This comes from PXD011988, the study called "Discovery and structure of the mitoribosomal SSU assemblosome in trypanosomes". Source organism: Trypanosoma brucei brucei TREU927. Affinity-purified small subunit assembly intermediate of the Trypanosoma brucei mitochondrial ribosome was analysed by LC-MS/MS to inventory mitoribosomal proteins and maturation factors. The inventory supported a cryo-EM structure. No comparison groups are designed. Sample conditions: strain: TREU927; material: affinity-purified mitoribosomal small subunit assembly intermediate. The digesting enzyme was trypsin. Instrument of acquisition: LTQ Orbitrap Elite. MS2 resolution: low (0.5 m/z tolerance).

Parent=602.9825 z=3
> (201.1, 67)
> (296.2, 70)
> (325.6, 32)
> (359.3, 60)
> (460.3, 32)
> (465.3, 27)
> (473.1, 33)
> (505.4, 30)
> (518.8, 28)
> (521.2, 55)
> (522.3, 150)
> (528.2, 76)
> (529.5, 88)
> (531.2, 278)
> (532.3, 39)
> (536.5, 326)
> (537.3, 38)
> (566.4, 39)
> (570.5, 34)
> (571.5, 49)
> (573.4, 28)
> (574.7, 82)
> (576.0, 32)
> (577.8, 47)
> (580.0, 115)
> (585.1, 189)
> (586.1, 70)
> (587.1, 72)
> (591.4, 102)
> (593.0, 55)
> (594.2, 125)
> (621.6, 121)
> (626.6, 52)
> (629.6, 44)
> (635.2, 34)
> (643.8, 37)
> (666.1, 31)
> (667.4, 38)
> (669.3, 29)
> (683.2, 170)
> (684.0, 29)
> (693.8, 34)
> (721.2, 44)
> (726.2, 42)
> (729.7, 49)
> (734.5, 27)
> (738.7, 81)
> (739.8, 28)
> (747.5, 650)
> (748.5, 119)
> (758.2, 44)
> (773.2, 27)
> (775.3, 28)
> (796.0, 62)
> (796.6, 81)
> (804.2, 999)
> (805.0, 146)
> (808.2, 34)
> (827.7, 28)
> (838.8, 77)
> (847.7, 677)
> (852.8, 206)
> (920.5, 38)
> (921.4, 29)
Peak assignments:
| m/z | ion |
|---|---|
| 359.3 | y3 |
| 522.3 | y4 |
| 621.6 | y5 |
| 734.5 | y6 |
| 920.5 | y7 |
| 529.5 | y8++ |
| 683.2 | y10++ |
| 747.5 | y11++ |
| 804.2 | y12++ |
| 536.5 | y12+++ |
| 847.7 | y13++ |
| 201.1 | b2 |
| 585.1 | b5-H2O or b9-H2O++ |
Best hit: LSIEC[Carbamidomethyl]FHWLVYAIR 99%
Bonds covered: 10 of 13
Protein: Pentacotripeptide-repeat region of PRORP domain-containing protein (Tb08.4A8.560, Q57UW6)
Protein positions: 381-394
Organism: Trypanosoma brucei
Residues the ladder does not order: C5-F6, A12-R14